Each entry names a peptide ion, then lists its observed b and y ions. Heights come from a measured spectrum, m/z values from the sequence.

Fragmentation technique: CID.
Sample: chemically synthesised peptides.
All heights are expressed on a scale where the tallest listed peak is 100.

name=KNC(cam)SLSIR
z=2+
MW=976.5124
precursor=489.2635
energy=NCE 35
idx | Mass | I % | annotation
:-: | :-: | :-: | :-:
1 | 175.119 | 6 | y1
2 | 243.145 | 2 | b2
3 | 244.663 | 1 | y4 2+
4 | 288.203 | 2 | y2
5 | 368.195 | 2 | y6 2+
6 | 375.235 | 7 | y3
7 | 402.208 | 2 | b7 2+
8 | 403.176 | 1 | b3
9 | 425.216 | 5 | y7 2+
10 | 575.351 | 13 | y5
11 | 603.292 | 4 | b5
12 | 690.324 | 2 | b6
13 | 735.382 | 24 | y6
14 | 803.408 | 4 | b7
15 | 849.425 | 100 | y7

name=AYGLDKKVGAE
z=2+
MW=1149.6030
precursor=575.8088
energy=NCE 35
idx | Mass | I % | annotation
:-: | :-: | :-: | :-:
1 | 219.098 | 8 | y2
2 | 235.108 | 10 | b2
3 | 276.119 | 10 | y3
4 | 292.129 | 20 | b3
5 | 316.192 | 5 | y6 2+
6 | 373.706 | 5 | y7 2+
7 | 375.187 | 5 | y4
8 | 405.213 | 5 | b4
9 | 430.248 | 10 | y8 2+
10 | 438.253 | 5 | b8 2+
11 | 458.759 | 100 | y9 2+
12 | 466.764 | 8 | b9 2+
13 | 502.282 | 25 | b10 2+
14 | 503.282 | 20 | y5
15 | 520.240 | 15 | b5
16 | 540.290 | 25 | y10 2+
17 | 631.377 | 32 | y6
18 | 746.404 | 38 | y7
19 | 776.430 | 8 | b7
20 | 859.488 | 5 | y8
21 | 875.499 | 25 | b8
22 | 916.510 | 30 | y9
23 | 932.520 | 10 | b9
24 | 1003.557 | 12 | b10

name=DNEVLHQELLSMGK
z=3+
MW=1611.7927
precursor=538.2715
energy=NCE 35
idx | Mass | I % | annotation
:-: | :-: | :-: | :-:
1 | 211.607 | 3 | y4 2+
2 | 230.077 | 8 | b2
3 | 324.691 | 1 | y6 2+
4 | 335.175 | 3 | y3
5 | 359.120 | 8 | b3
6 | 422.207 | 11 | y4
7 | 453.242 | 2 | y8 2+
8 | 458.188 | 8 | b4
9 | 483.220 | 4 | b8 2+
10 | 521.771 | 23 | y9 2+
11 | 571.272 | 3 | b5
12 | 578.313 | 100 | y10 2+
13 | 596.304 | 5 | b10 2+
14 | 627.847 | 51 | y11 2+
15 | 639.820 | 2 | b11 2+
16 | 648.375 | 7 | y6
17 | 692.369 | 74 | y12 2+
18 | 777.417 | 1 | y7
19 | 905.476 | 2 | y8
20 | 965.432 | 1 | b8